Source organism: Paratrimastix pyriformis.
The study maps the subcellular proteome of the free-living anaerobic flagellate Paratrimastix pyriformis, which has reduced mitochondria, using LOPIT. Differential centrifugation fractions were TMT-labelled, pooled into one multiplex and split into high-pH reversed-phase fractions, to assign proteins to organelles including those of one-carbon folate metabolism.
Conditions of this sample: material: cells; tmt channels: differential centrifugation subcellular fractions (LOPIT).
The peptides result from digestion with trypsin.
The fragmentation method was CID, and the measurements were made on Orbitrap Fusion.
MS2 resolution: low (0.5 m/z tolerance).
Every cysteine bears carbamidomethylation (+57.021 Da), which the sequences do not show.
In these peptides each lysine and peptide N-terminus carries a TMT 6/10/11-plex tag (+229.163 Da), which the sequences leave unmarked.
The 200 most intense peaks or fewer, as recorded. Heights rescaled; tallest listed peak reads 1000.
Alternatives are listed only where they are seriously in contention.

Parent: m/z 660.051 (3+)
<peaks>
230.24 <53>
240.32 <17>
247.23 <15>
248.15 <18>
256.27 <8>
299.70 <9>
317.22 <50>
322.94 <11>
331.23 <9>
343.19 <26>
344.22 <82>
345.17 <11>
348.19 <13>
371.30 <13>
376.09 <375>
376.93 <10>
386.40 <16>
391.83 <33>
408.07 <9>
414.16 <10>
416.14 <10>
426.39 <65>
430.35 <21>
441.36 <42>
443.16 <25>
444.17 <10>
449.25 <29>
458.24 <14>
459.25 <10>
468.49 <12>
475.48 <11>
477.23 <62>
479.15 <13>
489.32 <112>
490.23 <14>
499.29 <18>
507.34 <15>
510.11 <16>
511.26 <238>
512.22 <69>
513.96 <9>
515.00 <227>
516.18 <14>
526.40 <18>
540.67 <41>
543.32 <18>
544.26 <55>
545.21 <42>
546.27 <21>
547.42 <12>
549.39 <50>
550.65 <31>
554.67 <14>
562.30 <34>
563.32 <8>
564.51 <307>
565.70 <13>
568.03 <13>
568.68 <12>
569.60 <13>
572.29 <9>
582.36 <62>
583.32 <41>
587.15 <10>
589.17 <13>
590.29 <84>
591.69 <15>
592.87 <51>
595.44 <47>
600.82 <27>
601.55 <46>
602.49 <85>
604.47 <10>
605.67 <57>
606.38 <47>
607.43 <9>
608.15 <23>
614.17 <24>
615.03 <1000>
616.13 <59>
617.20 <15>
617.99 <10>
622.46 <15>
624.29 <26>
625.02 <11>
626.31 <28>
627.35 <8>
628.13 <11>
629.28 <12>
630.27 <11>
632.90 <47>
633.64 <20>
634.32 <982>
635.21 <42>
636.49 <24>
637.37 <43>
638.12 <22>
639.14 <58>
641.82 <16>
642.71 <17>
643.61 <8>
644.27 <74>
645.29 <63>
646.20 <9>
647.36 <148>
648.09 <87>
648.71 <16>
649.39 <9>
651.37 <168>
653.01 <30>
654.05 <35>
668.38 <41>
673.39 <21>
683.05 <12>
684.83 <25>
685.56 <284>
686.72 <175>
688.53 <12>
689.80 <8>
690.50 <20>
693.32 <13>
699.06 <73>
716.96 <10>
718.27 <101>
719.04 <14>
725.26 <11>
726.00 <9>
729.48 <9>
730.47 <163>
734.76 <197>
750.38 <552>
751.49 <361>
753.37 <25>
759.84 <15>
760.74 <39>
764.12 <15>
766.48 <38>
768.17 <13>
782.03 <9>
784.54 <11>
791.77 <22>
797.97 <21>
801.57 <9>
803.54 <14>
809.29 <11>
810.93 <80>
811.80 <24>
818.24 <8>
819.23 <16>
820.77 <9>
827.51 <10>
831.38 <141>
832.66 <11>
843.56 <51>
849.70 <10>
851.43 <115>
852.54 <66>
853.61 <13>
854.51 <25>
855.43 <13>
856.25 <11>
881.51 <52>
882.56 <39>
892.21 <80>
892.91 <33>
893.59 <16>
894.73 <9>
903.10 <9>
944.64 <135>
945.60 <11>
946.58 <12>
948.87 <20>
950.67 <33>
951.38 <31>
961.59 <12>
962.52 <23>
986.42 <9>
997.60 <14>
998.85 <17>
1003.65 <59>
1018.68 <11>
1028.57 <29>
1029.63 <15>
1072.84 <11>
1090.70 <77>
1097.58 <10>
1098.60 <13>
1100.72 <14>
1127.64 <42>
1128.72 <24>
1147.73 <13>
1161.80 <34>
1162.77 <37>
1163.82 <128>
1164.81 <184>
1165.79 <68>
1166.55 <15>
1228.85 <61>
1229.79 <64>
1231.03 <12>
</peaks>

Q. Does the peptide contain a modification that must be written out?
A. Yes, the peptide is modified: oxidation on M8.

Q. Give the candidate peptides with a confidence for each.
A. TIVAAPVM[+15.9949]VTPAAPAPAR (99%)

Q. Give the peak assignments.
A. 615.03 b10^2+; 750.38 y8; 376.09 y8^2+; 564.51 b9^2+; 685.56 b5; 511.26 y5; 515.00 b8^2+; 734.76 b13^2+; 647.36 y13^2+; 851.43 y9; 718.27 y15^2+; 590.29 y12-NH3^2+ or y12-H2O^2+; 512.22 y5 isotope; 852.54 y9 isotope; 582.36 y6; 881.51 b7; 1127.64 b9; 1028.57 b8; 343.19 y3; 1128.72 b9 isotope; 1029.63 b8 isotope

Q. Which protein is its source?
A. Narbonolide/10-deoxymethynolide synthase PikA1 (PAPYR_8948, A0ABQ8U9J5), residues 7254 to 7271.